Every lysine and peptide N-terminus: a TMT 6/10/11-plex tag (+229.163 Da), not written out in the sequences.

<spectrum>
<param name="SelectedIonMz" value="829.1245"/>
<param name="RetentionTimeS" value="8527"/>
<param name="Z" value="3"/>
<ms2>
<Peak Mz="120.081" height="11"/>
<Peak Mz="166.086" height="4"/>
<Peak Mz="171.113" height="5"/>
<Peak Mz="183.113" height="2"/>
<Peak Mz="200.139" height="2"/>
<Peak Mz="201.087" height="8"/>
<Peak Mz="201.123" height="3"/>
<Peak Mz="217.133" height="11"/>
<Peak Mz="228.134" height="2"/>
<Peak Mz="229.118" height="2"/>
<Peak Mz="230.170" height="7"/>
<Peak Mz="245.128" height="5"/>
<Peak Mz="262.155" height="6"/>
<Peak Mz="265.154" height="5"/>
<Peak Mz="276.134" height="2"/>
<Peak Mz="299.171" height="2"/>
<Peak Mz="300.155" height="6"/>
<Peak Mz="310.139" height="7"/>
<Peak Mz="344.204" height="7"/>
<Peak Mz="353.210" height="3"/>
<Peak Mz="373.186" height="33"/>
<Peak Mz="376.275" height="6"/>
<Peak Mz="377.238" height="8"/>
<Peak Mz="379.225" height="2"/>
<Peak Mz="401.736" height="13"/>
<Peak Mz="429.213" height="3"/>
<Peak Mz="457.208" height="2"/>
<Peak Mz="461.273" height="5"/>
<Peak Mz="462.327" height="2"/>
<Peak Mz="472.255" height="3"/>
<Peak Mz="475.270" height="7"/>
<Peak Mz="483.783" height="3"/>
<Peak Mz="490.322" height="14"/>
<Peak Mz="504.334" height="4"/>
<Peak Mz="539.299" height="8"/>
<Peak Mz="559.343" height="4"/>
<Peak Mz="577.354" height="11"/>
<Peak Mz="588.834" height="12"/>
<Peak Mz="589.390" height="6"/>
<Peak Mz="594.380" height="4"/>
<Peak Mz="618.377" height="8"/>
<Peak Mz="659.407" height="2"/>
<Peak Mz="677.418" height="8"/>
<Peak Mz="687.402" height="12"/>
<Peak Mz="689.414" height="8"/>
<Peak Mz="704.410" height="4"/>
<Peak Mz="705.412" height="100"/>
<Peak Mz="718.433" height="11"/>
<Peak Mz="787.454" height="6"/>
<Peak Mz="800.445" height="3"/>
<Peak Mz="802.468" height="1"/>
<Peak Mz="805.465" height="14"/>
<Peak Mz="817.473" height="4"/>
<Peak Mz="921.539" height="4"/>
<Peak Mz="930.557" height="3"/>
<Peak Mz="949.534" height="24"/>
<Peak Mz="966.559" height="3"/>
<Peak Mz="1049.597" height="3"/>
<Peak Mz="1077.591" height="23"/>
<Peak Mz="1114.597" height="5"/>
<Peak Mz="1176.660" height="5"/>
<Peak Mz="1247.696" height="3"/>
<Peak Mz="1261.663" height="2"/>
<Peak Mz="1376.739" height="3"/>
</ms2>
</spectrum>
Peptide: FLVESPPDFFFLQANQK [very strong, 99%]
Formula: C114[13C]8H179N23[15N]2O30
Mass error: +2.3 ppm
Backbone bonds with an ion: 13 of 16
Protein: Uncharacterized protein (Dmel\CG14907, Q9VER7)
Taxon: Drosophila melanogaster
Order not fixed by the main ion series: P6-D8
Peaks accounted for: 120.081 [imm(F)] | 230.170 [tag ion] | 310.139 [internal PPD] | 376.275 [y1] | 377.238 [b1] | 457.208 [internal PPDF] | 462.327 [a2] | 490.322 [b2] | 504.334 [y2] | 589.390 [b3] | 618.377 [y3] | 689.414 [y4] | 718.433 [b4] | 787.454 [b5-H2O] | 800.445 [y5-NH3] | 805.465 [b5] | 817.473 [y5] | 930.557 [y6] | 1114.597 [b8] | 1261.663 [b9]

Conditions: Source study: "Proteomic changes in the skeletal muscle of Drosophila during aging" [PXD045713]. The material is from Drosophila melanogaster. Conditions of this sample: run type: fraction series; strain: w1118; material: thorax (skeletal muscle), male; mixed conditions: age 1 week and 8 weeks; fraction: 10. Peptides were produced with trypsin as the protease. Fragmentation was carried out by HCD, with Orbitrap Fusion as the instrument.